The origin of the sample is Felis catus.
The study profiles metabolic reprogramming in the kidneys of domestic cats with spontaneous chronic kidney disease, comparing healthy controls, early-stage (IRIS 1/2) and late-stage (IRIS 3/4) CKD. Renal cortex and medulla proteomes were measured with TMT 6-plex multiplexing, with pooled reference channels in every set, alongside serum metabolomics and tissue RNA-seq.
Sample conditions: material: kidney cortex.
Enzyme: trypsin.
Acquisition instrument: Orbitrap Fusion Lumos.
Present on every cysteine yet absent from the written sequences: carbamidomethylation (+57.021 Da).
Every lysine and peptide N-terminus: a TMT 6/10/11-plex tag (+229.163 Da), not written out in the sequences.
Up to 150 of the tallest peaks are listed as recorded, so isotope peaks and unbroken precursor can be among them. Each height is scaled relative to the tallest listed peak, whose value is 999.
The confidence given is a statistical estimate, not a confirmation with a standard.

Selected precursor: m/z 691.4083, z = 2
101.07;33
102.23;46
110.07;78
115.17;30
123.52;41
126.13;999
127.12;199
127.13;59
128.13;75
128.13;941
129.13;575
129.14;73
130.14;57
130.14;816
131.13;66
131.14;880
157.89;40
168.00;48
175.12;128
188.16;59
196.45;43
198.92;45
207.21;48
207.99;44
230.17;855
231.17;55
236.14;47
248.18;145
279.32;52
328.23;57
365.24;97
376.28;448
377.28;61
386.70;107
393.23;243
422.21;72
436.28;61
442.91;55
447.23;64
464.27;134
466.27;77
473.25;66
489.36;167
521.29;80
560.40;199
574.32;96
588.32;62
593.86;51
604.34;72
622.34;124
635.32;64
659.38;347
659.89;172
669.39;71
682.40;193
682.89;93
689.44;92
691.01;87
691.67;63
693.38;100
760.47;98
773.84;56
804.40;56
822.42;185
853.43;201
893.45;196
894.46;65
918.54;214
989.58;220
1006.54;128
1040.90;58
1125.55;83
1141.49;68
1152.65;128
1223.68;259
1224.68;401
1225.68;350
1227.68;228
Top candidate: YAGTAEAIK (0.99)
Modified residues: only the fixed ones
Elemental formula: C57[13C]8H106N12[15N]2O18
Theoretical neutral mass: 1380.8019 Da
Precursor mass error: +0.1 ppm
Share of listed intensity explained: 66%
Source protein: ES1 protein homolog, mitochondrial (A0ABI7YWJ1)
Position in protein: 171-179
Protein's organism: Felis catus
Peak labels: y1+ 376.28, y2+ 489.36, y3+ 560.40, y4+ 689.44, y5+ 760.47, y7+ 918.54, y8+ 989.58, b1+ 393.23, b2+ 464.27, b3+ 521.29, b4+ 622.34, b5+ 693.38, b6+ 822.42, b7+ 893.45, b8+ 1006.54, a1+ 365.24, a2+ 436.28, prec-H2O++ 682.40, whole tag 230.17, tag reporter 126.13, tag reporter 127.12, tag reporter 127.13, tag reporter 128.13, tag reporter 128.13, tag reporter 129.13, tag reporter 129.14, tag reporter 130.14, tag reporter 130.14, tag reporter 131.13, tag reporter 131.14, whole tag isotope 231.17, y1+ isotope 377.28, b7+ isotope 894.46